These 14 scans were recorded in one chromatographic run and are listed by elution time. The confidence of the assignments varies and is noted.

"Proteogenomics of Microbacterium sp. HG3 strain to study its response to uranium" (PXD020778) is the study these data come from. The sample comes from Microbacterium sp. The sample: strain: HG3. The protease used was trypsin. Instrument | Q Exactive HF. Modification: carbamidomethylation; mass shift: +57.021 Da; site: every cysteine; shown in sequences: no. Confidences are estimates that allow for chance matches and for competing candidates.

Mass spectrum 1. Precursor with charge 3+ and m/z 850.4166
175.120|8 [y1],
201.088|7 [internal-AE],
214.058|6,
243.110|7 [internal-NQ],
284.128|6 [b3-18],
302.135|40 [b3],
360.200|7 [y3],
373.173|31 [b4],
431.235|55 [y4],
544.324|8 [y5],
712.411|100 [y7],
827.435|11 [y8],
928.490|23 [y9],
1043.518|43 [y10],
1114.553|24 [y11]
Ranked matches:
- TAEALAGTTTGFANQADTDPAIAANR selected as M+1: 90%
Modified residues: none
Calculated mass: 2547.2201 Da

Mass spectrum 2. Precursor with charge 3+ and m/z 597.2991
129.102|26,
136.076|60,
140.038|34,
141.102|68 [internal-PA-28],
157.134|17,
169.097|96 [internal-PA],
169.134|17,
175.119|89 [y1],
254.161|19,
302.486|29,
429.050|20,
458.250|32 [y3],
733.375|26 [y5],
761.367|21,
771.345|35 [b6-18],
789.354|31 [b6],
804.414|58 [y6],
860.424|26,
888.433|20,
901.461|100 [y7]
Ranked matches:
- REWTESVPAFQPWR selected as M+1: 90%
Modified residues: none
Calculated mass: 1787.8744 Da

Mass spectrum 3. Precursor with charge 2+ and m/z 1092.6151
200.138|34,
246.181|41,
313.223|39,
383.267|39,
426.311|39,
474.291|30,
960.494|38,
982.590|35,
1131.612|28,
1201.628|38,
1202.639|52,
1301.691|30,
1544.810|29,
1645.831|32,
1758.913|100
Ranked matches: unidentified

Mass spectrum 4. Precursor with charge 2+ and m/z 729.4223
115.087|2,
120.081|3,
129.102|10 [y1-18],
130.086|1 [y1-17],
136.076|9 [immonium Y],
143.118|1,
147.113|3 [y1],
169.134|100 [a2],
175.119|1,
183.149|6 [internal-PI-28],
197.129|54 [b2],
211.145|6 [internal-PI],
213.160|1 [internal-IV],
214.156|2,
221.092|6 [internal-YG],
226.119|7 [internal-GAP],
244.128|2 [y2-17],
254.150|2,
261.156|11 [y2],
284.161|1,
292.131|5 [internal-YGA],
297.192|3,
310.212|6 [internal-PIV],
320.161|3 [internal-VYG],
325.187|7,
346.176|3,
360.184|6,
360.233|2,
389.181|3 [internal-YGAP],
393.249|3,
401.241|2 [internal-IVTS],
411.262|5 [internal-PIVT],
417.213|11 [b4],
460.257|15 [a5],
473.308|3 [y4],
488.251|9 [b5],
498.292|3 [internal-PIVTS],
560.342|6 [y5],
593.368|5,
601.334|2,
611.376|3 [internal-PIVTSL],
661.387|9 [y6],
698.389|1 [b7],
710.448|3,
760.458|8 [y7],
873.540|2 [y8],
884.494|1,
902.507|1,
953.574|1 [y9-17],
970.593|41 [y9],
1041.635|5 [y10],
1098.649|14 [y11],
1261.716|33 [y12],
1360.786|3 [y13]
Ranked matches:
- PVYGAPIVTSLVNK: 99%
Modified residues: none
Calculated mass: 1456.8290 Da
Protein: 30S ribosomal protein S7 (rpsG, A0ACD4B4C4)

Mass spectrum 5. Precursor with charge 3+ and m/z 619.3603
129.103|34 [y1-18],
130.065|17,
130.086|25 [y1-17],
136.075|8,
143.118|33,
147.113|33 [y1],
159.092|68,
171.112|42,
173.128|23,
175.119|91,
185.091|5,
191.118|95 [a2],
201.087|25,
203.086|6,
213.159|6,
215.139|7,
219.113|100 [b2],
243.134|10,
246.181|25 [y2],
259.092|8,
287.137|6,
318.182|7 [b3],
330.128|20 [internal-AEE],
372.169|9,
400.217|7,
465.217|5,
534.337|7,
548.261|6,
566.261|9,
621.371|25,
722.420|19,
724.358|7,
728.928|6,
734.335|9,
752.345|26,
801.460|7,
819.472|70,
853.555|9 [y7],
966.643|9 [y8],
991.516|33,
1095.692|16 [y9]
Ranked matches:
- FAVAEEIELQRPLLVK selected as M+1: 90%
Modified residues: none
Calculated mass: 1854.0615 Da

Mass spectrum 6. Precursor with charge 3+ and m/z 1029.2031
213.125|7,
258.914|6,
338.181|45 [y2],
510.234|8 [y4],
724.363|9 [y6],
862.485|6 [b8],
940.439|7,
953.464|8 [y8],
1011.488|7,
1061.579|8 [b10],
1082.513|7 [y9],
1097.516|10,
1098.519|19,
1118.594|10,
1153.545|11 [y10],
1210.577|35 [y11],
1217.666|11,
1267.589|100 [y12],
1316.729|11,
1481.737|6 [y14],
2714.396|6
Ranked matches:
- LQLAHVAEAQAVVAAETIGGAETQTLGDYR selected as M+3: 70%
- LQLAHVAEAQGVVAAETIAGAETQTLGDYR selected as M+3: 15%

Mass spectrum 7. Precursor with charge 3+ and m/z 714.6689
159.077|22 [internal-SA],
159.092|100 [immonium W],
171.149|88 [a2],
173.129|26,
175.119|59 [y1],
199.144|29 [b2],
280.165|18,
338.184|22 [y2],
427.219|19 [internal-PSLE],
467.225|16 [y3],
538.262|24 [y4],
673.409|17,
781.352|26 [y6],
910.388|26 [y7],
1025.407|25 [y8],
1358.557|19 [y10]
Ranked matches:
- VVSAPSLEWFDEQDAEYR selected as M+1: 95%
Modified residues: none
Calculated mass: 2139.9749 Da

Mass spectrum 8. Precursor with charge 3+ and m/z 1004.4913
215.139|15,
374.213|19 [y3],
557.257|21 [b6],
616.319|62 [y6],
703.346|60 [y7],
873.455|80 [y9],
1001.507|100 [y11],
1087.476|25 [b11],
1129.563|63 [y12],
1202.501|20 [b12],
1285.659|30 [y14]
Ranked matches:
- AALDDACAEGIDPALELGVQGAGLSGGQAQR selected as M+1: 90%
Modified residues: only the fixed ones
Calculated mass: 3009.4462 Da

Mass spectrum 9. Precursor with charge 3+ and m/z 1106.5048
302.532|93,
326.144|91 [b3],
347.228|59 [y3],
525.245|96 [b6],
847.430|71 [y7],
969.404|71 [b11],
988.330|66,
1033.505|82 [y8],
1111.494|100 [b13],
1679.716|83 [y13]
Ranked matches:
- SHTGAAQGGMAAALANVEEDSWEWHTFDTVK selected as M+1: 85%
- SHTGAAQGGMAAALAN[Deamidated]VEEDSWEWHTFDTVK: 5%
Modified residues: none
Calculated mass: 3315.4891 Da
Protein: Succinate dehydrogenase flavoprotein subunit (sdhA, A0A4Y4B7Z2)

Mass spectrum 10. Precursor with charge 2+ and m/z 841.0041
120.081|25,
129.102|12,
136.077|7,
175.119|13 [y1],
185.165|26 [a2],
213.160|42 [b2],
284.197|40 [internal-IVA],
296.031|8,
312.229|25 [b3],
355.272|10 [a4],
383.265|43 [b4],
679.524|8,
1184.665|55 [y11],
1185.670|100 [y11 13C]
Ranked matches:
- VIVALPSSGLLVNELR selected as M+1: 80%
- VIVALPSSGLLVN[Deamidated]ELR: 5%

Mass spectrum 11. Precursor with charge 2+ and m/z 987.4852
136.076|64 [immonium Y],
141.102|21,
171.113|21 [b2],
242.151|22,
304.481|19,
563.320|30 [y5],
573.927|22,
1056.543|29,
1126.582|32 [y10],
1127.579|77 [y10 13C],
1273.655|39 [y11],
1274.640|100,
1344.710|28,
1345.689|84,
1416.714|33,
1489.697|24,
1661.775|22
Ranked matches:
- VASGDQAAFATLYDTLSSR selected as M+1: 60%

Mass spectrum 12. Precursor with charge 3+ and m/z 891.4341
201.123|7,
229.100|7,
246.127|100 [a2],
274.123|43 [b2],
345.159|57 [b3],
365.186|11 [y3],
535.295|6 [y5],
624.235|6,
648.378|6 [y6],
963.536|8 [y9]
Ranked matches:
- CLAVDAEGNHIDGDQIMAILAVSMK selected as M+1: 75%
- CLAVDAEGN[Deamidated]HIDGDQIMAILAVSMK: 10%
Protein: Phosphoglucosamine mutase (glmM, A0ACD4B8E3)

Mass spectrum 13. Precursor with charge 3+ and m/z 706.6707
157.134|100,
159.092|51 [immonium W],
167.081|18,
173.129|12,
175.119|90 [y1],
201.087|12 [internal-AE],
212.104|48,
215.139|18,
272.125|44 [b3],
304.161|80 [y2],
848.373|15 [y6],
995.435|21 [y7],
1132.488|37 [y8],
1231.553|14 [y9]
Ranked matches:
- AAEIDWSLVHFWWGDER selected as M+1: 80%
- VGDIDWSLVHFWWGDER selected as M+1: 5%

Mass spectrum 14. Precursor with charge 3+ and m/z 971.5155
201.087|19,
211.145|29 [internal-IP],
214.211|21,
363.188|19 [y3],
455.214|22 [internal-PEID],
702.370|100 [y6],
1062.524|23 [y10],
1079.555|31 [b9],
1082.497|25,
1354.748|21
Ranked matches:
- LTIWM[Oxidation]HPAIPLILAFDGATMPEIDTK selected as M+2: 55%